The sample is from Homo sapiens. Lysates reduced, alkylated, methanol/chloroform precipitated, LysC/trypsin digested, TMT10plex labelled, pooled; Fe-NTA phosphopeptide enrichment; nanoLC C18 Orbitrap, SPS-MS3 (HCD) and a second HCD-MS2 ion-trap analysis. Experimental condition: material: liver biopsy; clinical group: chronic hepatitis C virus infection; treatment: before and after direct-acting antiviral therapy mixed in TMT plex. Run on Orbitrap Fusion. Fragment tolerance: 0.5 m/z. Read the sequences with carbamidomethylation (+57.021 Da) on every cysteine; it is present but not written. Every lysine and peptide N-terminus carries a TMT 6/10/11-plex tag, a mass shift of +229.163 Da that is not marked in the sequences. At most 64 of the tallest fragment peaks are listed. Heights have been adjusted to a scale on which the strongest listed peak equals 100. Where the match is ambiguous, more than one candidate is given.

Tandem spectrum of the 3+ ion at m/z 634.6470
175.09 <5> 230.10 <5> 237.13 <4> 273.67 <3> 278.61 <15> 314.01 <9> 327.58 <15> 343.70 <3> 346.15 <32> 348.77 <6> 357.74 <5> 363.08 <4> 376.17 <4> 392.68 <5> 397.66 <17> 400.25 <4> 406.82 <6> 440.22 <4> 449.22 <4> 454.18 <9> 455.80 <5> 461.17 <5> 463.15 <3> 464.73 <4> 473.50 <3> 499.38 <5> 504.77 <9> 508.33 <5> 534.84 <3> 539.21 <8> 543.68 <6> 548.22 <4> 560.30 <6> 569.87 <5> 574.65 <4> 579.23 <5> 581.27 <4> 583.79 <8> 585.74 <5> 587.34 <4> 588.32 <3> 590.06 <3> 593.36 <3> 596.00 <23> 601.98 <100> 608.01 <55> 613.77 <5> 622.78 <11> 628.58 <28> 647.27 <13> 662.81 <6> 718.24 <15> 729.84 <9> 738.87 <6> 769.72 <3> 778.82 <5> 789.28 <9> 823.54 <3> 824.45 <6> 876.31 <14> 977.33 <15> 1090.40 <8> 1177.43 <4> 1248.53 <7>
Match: SRT(ph)ASLTSAASVDGNR
Confidence in the match: tentative, 50%
Runners-up: S(ph)RTASLTSAASVDGNR (tentative, 50%)
The site of the modification is ambiguous.
Observed mass: 1900.919 Da
Peak identities, taking the likeliest candidate: 175.09 [y1], 237.13 [b2++], 278.61 [b3-H3PO4++], 314.01 [b4-H3PO4++], 327.58 [b3++], 346.15 [y3], 357.74 [b5-H3PO4++], 363.08 [b4++], 397.66 [b5-H2O++], 454.18 [b6-H2O++], 461.17 [y4], 463.15 [b6++], 464.73 [b7-H3PO4++], 504.77 [b7-H2O++], 508.33 [b8-H3PO4++], 543.68 [b9-H3PO4++], 548.22 [b8-H2O++], 560.30 [y5], 579.23 [b10-H3PO4++], 583.79 [b9-H2O++], 601.98 [precursor-H3PO4+++], 622.78 [b11-H3PO4++], 647.27 [y6], 718.24 [y7], 729.84 [b13-H3PO4++], 778.82 [b13++], 789.28 [y8], 876.31 [y9], 977.33 [y10], 1090.40 [y11], 1177.43 [y12], 1248.53 [y13]